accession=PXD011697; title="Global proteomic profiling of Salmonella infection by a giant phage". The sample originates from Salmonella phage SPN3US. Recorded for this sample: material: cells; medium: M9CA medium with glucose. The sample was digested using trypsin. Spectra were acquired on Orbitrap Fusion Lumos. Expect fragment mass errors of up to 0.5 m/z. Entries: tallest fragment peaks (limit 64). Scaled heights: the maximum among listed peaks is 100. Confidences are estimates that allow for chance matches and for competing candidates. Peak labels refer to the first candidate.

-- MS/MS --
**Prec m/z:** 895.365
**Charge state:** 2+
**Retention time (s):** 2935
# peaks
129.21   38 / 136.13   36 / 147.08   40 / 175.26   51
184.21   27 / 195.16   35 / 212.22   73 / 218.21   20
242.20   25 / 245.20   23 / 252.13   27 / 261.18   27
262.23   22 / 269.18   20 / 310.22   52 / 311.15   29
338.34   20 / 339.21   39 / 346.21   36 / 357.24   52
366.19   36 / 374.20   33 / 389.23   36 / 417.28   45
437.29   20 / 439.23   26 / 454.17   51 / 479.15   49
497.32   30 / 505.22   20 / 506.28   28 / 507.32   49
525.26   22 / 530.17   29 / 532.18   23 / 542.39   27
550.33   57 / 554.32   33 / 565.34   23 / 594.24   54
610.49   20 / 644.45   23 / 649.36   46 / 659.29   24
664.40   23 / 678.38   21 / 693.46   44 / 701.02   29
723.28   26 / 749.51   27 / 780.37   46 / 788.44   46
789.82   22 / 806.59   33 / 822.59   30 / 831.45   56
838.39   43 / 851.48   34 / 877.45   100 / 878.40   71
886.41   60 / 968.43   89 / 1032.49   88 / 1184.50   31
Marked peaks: 129.21 is y(1)-H2O | 136.13 is Imm-Y | 147.08 is y(1) | 184.21 is a(2) | 195.16 is b(2)-NH3 | 212.22 is b(2) | 252.13 is b(3)-NH3 | 269.18 is b(3) | 310.22 is y(2) | 338.34 is b(4)-H2O | 339.21 is b(4)-NH3 | 439.23 is y(3) | 454.17 is b(5)-NH3 | 525.26 is b(6)-NH3 | 542.39 is b(6) | 554.32 is y(4) | 788.44 is y(6) | 789.82 is y(14)^2 | 838.39 is y(15)^2 or b(9)-NH3 | 886.41 is precursor-H2O^2 | 1032.49 is y(8)
Best candidate: NPGSDASEPM[Oxidation]SFDEYK (high, 99%)
Modified residues: oxidation on M10
Chemical formula: C75H108N18O31S
Intensity explained: 34%
Residues the ladder does not order: N1-P2, S4-A6, S7-E8, P9-M10, S11-F12